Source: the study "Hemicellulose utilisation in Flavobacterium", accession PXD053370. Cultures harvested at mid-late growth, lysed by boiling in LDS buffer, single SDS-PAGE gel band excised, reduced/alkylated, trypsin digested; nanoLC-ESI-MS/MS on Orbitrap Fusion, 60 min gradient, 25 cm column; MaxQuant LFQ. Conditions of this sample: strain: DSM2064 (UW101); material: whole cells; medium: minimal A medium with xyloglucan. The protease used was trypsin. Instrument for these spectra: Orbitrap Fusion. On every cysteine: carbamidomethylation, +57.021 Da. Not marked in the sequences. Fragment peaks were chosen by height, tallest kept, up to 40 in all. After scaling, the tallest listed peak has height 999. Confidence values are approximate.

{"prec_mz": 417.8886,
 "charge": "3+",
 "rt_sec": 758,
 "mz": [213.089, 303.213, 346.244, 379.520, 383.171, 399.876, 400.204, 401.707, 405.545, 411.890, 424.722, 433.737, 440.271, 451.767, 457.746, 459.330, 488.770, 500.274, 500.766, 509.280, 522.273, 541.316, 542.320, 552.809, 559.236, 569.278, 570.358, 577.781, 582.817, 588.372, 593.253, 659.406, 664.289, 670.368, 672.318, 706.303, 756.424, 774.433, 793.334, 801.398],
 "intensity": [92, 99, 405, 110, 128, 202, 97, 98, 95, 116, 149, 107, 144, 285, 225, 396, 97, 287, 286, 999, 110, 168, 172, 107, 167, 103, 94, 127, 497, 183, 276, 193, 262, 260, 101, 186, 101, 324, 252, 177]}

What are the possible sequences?
SFDKDAEIAKK, very high, 99%

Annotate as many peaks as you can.
- 346.244: y3
- 459.330: y4
- 588.372: y5
- 659.406: y6
- 774.433: y7
- 451.767: y8^2
- 509.280: y9^2
- 582.817: y10^2
- 593.253: b5
- 664.289: b6
- 793.334: b7
- 570.358: y5-H2O
- 756.424: y7-H2O
- 500.274: y9-H2O^2
- 500.766: y9-NH3^2
- 411.890: parent-H2O^3

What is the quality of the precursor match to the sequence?
The error is -5.3 ppm, given a calculated m/z of 417.8908.

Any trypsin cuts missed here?
2 left uncut: after K4 and K10.